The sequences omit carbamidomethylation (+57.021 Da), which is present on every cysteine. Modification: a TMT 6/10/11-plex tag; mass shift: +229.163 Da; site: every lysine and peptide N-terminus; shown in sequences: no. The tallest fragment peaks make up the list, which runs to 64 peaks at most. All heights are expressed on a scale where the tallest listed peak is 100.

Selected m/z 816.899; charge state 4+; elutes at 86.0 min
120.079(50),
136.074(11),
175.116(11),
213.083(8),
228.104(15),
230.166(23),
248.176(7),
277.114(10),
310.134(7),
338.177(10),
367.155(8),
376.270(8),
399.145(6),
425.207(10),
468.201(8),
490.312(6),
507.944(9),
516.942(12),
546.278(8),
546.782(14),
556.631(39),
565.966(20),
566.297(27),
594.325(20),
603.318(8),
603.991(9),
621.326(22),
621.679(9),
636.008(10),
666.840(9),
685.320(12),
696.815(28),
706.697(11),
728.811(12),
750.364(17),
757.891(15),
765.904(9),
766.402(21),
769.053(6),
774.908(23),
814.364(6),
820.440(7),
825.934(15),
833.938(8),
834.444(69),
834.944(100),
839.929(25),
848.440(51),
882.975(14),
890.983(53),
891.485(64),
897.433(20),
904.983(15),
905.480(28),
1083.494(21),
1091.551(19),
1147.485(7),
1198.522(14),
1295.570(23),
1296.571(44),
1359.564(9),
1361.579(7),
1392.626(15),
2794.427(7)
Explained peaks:
120.079	imm(F)
136.074	imm(Y)
175.116	y1
230.166	intact tag
310.134	internal PPD
338.177	y2
367.155	internal PPDG
399.145	internal PDGE
425.207	y3
516.942	b11^3
546.278	b7^2
565.966	b12^3
566.297	b12^3+i
621.326	y5-CH4SO
636.008	b14^3
685.320	y5
696.815	y12-CH4SO^2
706.697	b16^3
728.811	y12^2
750.364	y6-CH4SO
765.904	b11-H2O^2
766.402	b11-NH3^2
774.908	b11^2
814.364	y6
839.929	b12-NH3^2
848.440	b12^2
897.433	y7-CH4SO
904.983	b13^2
905.480	b13^2+i
1083.494	y9-CH4SO
1091.551	b7
1147.485	y9
1198.522	y10-CH4SO
1295.570	y11-CH4SO
1359.564	y11
1392.626	y12-CH4SO
Assignment: LSRFENDRTISFIPPDGEFELM(+15.99)SYR
Posterior probability: 90%
Could also be: none in contention
Modified residues: oxidation on M22; Molecular formula: C143[13C]4H223N36[15N]O45S; Intensity explained: 51%; Cleavages seen: 11 of 24; Protein's organism: Mus musculus

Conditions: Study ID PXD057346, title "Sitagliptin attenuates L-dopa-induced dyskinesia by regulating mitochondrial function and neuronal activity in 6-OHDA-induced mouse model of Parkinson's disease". Sample origin: Mus musculus. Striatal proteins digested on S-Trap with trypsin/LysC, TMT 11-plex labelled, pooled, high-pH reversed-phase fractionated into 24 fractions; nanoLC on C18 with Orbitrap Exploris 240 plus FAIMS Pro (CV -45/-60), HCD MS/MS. Sample details: run type: fraction series; material: striatum; mixed conditions: vehicle + L-dopa and sitagliptin + L-dopa; fraction: fraction 05. Digestion of the proteins employed trypsin. Note that the data were acquired on Orbitrap Exploris 240 with HCD fragmentation.